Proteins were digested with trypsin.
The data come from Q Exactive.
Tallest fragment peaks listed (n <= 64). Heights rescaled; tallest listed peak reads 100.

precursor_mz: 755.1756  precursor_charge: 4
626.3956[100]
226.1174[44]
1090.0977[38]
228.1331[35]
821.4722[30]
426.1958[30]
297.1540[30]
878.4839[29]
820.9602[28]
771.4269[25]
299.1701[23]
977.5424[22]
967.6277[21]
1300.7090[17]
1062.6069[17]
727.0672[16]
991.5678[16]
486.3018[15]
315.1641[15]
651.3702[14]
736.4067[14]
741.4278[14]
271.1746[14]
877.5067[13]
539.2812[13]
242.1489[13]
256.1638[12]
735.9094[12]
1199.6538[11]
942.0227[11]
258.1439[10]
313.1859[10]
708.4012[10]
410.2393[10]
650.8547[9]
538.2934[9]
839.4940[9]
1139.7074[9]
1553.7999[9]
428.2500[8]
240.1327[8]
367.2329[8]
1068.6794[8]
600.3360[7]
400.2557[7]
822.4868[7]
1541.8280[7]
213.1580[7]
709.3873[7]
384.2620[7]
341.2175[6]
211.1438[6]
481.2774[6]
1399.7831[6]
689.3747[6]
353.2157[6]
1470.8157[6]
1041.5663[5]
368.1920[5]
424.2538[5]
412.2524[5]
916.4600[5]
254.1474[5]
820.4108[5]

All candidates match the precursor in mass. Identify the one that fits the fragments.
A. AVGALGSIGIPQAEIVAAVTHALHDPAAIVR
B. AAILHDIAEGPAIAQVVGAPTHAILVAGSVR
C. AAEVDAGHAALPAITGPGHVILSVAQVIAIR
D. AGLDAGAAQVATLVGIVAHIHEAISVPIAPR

A, peptide AVGALGSIGIPQAEIVAAVTHALHDPAAIVR. The matched b and y ions number 26 for A, 3 for B, 0 for C and 2 for D.

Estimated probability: 99%
Peak labels: 211.1438 = int(IP); 213.1580 = int(IV); 226.1174 = int(PQ); 228.1331 = b3; 240.1327 = int(PAA); 242.1489 = int(GAL); 256.1638 = int(AAI); 258.1439 = int(LGS); 271.1746 = a4; 297.1540 = int(PQA); 299.1701 = b4; 315.1641 = int(GSIG); 341.2175 = int(VGAL); 353.2157 = int(PAAI); 384.2620 = a5; 410.2393 = int(IPQA); 412.2524 = b5; 426.1958 = int(PQAE); 538.2934 = b7-18; 539.2812 = int(PQAEI); 600.3360 = y11^2+; 626.3956 = y6; 650.8547 = y12^2+; 651.3702 = b8-18; 708.4012 = b9-18; 727.0672 = y21^3+; 735.9094 = y14^2+; 736.4067 = y14^2+ isotope; 741.4278 = y7; 771.4269 = y15^2+; 820.9602 = y16^2+; 821.4722 = y24^3+; 839.4940 = b10; 877.5067 = y17^2+; 878.4839 = y8; 942.0227 = y18^2+; 977.5424 = y19^2+; 991.5678 = y9; 1041.5663 = y20^2+; 1062.6069 = y10; 1090.0977 = y21^2+; 1199.6538 = y11; 1300.7090 = y12; 1399.7831 = y13; 1470.8157 = y14; 1541.8280 = y15